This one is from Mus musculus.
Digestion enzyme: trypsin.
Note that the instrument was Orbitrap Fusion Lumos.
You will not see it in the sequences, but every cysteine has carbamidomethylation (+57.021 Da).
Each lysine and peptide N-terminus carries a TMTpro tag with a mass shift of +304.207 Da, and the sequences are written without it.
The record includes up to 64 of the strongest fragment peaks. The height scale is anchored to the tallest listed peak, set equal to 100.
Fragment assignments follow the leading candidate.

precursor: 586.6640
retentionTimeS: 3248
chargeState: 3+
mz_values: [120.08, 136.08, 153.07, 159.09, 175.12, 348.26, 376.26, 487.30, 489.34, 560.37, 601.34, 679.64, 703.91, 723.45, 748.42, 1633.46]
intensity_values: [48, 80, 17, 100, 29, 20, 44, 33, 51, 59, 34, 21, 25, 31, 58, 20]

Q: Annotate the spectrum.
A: imm W (159.09), imm Y (136.08), b3 (560.37), y6 (748.42), b2 (489.34), imm F (120.08), b1 (376.26), y5 (601.34), y4 (487.30), b4 (723.45), y1 (175.12), a1 (348.26)

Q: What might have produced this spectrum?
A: AIAYTWFNLQAR (99%)